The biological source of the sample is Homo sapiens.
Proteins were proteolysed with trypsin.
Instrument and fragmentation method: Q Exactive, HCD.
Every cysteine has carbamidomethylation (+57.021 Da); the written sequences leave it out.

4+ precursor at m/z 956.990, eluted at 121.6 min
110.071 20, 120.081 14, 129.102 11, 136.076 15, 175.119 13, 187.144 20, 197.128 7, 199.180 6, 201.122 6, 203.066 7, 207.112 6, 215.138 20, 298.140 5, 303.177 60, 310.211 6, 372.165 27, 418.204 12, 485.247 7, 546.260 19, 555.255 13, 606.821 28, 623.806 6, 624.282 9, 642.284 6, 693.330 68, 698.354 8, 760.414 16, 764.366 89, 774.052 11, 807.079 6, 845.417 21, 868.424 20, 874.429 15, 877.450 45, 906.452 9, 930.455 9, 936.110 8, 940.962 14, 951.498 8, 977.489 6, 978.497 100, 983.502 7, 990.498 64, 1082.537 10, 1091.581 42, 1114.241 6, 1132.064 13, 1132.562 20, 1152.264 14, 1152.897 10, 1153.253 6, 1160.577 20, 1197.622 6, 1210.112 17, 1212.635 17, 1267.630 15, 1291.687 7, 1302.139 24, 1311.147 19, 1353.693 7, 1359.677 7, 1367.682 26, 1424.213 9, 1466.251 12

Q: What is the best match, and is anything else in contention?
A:
- YAHLSARPADEIAVDRDVPWGVDSLITLAFQDQR: 99%

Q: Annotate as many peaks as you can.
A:
110.07: Imm-H
120.08: Imm-F
136.08: Imm-Y
175.12: y1
187.14: int IT-28
197.13: int VP
201.12: int LS
203.07: int DS
207.11: a2
215.14: int IT
303.18: y2
372.17: b3
418.20: y3
485.25: b4
546.26: y4
555.26: int PWGVD
642.28: int PWGVDS
693.33: y5
698.35: b13^2+
764.37: y6
774.05: b21^3+
807.08: b22^3+
845.42: b23^3+
874.43: b24^3+
877.45: y7
940.96: b17^2+
978.50: y8
983.50: b27^3+
990.50: b18^2+
1082.54: b10
1091.58: y9
1114.24: y30^3+
1132.06: b20^2+
1132.56: b20^2+ 13C
1160.58: b21^2+
1197.62: y32^3+
1210.11: b22^2+
1267.63: b23^2+
1291.69: y11
1302.14: b24-18^2+
1311.15: b24^2+
1367.68: b25^2+
1424.21: b26^2+

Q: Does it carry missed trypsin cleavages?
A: n = 1; after R16.

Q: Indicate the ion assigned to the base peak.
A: It is y8 at m/z 978.497: the last 8 residues (TLAFQDQR), charge 1+.